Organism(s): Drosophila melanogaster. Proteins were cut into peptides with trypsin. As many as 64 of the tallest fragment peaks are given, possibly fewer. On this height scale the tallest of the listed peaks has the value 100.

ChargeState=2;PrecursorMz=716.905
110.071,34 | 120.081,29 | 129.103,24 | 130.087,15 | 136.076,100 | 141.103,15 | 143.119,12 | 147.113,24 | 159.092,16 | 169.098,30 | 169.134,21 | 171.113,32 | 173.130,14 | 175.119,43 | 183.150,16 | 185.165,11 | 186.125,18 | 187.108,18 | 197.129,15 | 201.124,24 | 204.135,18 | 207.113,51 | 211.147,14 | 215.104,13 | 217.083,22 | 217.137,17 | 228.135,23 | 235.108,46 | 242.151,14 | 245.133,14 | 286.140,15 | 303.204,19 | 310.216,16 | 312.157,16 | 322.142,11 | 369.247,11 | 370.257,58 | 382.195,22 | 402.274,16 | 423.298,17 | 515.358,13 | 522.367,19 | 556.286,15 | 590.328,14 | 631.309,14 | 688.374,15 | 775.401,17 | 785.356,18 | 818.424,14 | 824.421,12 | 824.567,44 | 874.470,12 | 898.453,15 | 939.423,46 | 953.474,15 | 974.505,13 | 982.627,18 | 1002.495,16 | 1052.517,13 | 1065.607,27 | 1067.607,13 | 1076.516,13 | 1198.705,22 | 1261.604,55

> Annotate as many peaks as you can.
- 129.103: y1-H2O
- 130.087: y1-NH3
- 136.076: Y immonium
- 147.113: y1
- 186.125: y2-H2O
- 187.108: y2-NH3
- 204.135: y2
- 207.113: a2
- 235.108: b2
- 303.204: y3
- 310.216: PLV internal
- 322.142: b3
- 402.274: y4
- 423.298: PLVL internal
- 515.358: y5
- 522.367: PLVLV internal
- 824.567: y8
- 982.627: y10
- 1198.705: y12

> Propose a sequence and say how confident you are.
YASEGTPLVLVVGK
Estimated confidence: very strong